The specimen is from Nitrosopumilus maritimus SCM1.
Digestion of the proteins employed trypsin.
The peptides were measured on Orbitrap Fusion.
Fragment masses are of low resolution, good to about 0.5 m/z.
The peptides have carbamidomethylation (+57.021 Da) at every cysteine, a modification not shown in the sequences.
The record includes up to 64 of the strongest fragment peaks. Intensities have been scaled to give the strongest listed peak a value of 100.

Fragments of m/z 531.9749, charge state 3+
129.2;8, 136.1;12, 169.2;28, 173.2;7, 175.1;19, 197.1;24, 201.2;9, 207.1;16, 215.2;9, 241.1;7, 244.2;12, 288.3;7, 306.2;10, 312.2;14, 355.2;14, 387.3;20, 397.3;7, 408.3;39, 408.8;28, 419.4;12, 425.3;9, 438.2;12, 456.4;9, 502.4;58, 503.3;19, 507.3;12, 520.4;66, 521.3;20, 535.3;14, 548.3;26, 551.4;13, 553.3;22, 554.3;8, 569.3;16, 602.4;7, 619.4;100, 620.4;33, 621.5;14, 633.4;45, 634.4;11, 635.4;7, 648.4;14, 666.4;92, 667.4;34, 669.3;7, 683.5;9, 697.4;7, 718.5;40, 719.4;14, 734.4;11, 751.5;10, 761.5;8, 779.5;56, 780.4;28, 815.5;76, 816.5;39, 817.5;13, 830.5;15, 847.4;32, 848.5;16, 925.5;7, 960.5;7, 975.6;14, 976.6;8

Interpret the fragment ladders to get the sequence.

Neutral mass 1592.903 Da (precursor m/z 531.9749, 3+).

Take water plus a proton (19.018) as the start and read the y series from the C-terminus:
y1 175.1: +156.1 = R
y2 306.2: +131.1 = M
y3 419.4: +113.2 = L/I
y4 520.4: +101.0 = T
y5 619.4: +99.0 = V
y6 718.5: +99.1 = V
y7 815.5: +97.0 = P
Last y ion to whole peptide (MH+): 778.4 = a stretch of undetermined residues

b series, N-terminal residue first, counted from a proton (1.007):
b? 355.2: +354.2 = a stretch of undetermined residues
b? 551.4: +196.2 = a mass that would fit P + V
b? 666.4: +115.0 = D
b? 779.5: +113.1 = L/I
b? 975.6: +196.1 = a mass that would fit P + V

What the steps support is [gap 354.2][gap 196.2]DLPVVTLMR; they leave the rest open. I and L are not distinguished.

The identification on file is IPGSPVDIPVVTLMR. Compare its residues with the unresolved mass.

354.2: IPGS, 354.190 by calculation
196.2: PV, 196.121 by calculation
The whole peptide comes to 1592.896 Da, against 1592.903 measured.

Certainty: high, 99%
Peak labels:
* 619.4 = y5
* 666.4 = b7
* 815.5 = y7
* 520.4 = y4
* 502.4 = y4-H2O
* 779.5 = b8
* 718.5 = y6
* 408.3 = y7^2
* 816.5 = y7+i
* 667.4 = b7+i
* 780.4 = b8+i
* 521.3 = y4+i
* 175.1 = y1
* 975.6 = b10
* 648.4 = b7-H2O
* 355.2 = b4
* 719.4 = y6+i
* 551.4 = b6
* 419.4 = y3
* 306.2 = y2
* 683.5 = y13-H2O^2
* 761.5 = b8-H2O
* 976.6 = b10+i
* 602.4 = y5-NH3
* 288.3 = y2-H2O